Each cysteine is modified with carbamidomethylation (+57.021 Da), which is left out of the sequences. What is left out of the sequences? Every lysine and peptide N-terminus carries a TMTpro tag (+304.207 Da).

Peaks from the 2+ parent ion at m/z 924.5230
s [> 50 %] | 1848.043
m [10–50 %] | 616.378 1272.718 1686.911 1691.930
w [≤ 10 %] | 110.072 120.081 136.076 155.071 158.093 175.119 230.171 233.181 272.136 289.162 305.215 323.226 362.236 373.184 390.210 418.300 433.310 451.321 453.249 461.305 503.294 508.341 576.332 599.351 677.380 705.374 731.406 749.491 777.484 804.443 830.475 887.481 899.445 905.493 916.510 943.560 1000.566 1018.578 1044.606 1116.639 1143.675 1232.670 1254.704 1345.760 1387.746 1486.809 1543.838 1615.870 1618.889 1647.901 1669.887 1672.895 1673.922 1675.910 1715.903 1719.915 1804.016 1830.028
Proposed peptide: GVDEVTIVN(+0.98)LLTNR, secure, 99%
Chemical formula: C74[13C]7H139N19[15N]2O27 | Monoisotopic mass: 1847.0325 Da | Mass error: -0.6 ppm | Matched intensity: 63% | Source protein: Annexin (ANXA2, A0A9F2WG30) | Position in protein: 51-64 | Protein's organism: Python bivittatus
Interpreted peaks: 175.119 = y1, 289.162 = y2, 390.210 = y3, 503.294 = y4, 616.378 = y5, 731.406 = y6, 830.475 = y7, 943.560 = y8, 1044.606 = y9, 1143.675 = y10, 1272.718 = y11, 1387.746 = y12, 1486.809 = y13, 362.236 = b1, 461.305 = b2, 576.332 = b3, 705.374 = b4, 804.443 = b5, 905.493 = b6, 1018.578 = b7, 1232.670 = b9, 1345.760 = b10, 1673.922 = b13, 158.093 = y1-NH3, 272.136 = y2-NH3, 373.184 = y3-NH3, 599.351 = y5-NH3, 1254.704 = y11-H2O, 887.481 = b6-H2O, 1000.566 = b7-H2O, 433.310 = a2, 677.380 = a4, 1848.043 = prec, 305.215 = intact tag

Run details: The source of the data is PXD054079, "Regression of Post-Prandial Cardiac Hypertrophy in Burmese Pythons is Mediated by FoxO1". Species: Python bivittatus. The sample: material: heart ventricle tissue; mixed: pooled feeding timepoints (TMT multiplex). Protease: trypsin. The instrument was Q Exactive HF-X. These are deconvoluted peaks, so an ion of higher charge, the precursor included, can appear at its 1+ m/z.